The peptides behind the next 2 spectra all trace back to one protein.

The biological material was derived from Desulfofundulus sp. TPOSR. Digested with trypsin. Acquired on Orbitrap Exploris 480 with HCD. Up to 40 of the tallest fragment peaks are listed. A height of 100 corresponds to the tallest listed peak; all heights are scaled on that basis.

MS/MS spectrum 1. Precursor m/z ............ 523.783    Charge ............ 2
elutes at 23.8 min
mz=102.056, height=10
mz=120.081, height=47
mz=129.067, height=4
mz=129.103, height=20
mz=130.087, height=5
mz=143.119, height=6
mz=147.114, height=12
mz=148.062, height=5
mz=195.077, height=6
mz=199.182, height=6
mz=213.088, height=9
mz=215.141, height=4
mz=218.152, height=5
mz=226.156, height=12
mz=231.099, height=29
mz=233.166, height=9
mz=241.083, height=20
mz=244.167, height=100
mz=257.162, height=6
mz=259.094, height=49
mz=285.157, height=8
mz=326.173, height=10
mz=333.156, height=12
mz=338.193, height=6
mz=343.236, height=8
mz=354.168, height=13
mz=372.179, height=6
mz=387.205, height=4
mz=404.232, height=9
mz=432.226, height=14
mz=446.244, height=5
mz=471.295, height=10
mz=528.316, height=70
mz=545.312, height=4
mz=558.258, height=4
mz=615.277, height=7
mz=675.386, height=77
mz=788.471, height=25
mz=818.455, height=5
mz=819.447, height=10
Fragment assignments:
- y1, 147.114
- y2, 244.167
- y3, 343.236
- y5, 471.295
- y6, 528.316
- y7, 675.386
- y7²⁺, 338.193
- y8, 788.471
- b2, 259.094
- b3, 372.179
- y1-H2O, 129.103
- y1-NH3, 130.087
- y2-H2O, 226.156
- b2-H2O, 241.083
- b3-H2O, 354.168
- b5-H2O, 558.258
- b6-H2O, 615.277
- a1, 102.056
- a2, 231.099
- int(GA), 129.067
- int(GGAV), 285.157
- int(FGGA), 333.156
- imm F, 120.081
Match: EEIFGGAVPK
Certainty: 0.99

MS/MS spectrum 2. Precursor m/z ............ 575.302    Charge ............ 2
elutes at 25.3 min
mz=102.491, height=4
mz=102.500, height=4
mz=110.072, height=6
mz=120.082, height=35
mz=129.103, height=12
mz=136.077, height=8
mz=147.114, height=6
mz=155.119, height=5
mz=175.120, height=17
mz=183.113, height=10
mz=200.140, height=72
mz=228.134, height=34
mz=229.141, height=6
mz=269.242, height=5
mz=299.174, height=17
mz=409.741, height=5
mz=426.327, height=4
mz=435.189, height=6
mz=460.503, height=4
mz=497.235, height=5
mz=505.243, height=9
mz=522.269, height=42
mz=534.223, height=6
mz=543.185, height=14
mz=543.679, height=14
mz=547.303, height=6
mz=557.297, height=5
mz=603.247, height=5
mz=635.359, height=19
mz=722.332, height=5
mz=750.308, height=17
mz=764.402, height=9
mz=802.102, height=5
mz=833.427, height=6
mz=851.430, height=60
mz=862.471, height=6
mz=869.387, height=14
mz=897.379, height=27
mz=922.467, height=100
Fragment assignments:
- y1, 175.120
- y4, 522.269
- y5, 635.359
- y6, 764.402
- y7, 851.430
- y8, 922.467
- b2, 228.134
- b3, 299.174
- y4-NH3, 505.243
- y7-H2O, 833.427
- b5-H2O, 497.235
- a2, 200.140
- imm Y, 136.077
Match: NLASEIPSYR
Certainty: 0.99

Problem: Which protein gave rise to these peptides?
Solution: Elongation factor G (SAMN02745219_00901, A0A1M6DGA6, Desulfofundulus thermosubterraneus).

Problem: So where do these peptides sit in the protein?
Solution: NLASEIPSYR (198-207), EEIFGGAVPK (501-510).

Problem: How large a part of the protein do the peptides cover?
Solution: 20 of 673 residues, which is 3%.